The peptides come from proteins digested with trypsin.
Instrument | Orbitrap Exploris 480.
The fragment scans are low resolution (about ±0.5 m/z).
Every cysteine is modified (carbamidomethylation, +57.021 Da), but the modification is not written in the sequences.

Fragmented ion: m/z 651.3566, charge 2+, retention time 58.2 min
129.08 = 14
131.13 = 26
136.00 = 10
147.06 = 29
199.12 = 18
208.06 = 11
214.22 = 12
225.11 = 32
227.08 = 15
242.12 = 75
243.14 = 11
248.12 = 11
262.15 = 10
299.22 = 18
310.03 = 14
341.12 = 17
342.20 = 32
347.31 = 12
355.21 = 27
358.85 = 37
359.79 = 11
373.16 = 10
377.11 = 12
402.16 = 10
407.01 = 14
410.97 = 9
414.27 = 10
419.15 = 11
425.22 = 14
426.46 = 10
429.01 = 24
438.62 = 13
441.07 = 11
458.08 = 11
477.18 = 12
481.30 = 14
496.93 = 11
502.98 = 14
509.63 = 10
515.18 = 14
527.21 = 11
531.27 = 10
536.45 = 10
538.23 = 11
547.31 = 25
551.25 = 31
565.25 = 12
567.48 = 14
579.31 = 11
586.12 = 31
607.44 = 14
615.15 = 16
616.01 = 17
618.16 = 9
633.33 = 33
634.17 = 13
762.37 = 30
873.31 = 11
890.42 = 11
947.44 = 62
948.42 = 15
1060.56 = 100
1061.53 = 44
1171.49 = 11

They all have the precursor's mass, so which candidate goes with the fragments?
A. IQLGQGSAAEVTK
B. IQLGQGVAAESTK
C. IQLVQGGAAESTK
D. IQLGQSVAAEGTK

Option A.

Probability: 0.99
What each peak is:
y11	1060.56
b2	242.12
y10	947.44
y11 M+1	1061.53
b2-NH3	225.11
y8	762.37
y1	147.06
b3	355.21
y5	547.31
y10 M+1	948.42
y1-H2O	129.08
y3	347.31
a2	214.22
b6-H2O	579.31
y2	248.12
y9	890.42